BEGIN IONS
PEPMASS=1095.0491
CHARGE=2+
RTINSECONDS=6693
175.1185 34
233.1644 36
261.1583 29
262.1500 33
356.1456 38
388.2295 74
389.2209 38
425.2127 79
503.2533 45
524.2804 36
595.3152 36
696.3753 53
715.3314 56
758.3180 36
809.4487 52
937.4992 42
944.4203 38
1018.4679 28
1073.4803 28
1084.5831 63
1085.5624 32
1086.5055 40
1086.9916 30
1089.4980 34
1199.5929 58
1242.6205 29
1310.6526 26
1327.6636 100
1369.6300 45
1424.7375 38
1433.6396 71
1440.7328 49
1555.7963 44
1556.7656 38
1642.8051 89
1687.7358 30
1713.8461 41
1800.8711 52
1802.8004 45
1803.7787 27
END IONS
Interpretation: FLQSASDIQDFQLTAVYSR
Match confidence: almost certain, 99%
Calculated monoisotopic mass: 2188.0800 Da
Precursor error: +1.6 ppm
Intensity explained: 55%
Backbone bonds with an ion: 17 of 18
From protein: Enzyme involved in biofilm formation (BATR1942_13405, A0ABM5M0D0)
Protein positions: 16-34
Observed mass: 2188.084 Da
Ion assignments:
m/z 175.1185: y1
m/z 233.1644: a2
m/z 261.1583: b2
m/z 262.1500: y2
m/z 389.2209: b3
m/z 425.2127: y3
m/z 524.2804: y4
m/z 595.3152: y5
m/z 696.3753: y6
m/z 809.4487: y7
m/z 937.4992: y8
m/z 1084.5831: y9
m/z 1199.5929: y10
m/z 1310.6526: y11-NH3
m/z 1327.6636: y11
m/z 1440.7328: y12
m/z 1555.7963: y13
m/z 1642.8051: y14
m/z 1713.8461: y15
m/z 1800.8711: y16

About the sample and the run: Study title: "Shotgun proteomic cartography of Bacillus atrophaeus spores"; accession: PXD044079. Derived from Bacillus atrophaeus ATCC 9372. The sample: strain: ATCC 9372; material: spores; extract: SDS-PAGE single band, trypsin digest. For digestion, trypsin was used. MS/MS acquired on Q Exactive HF.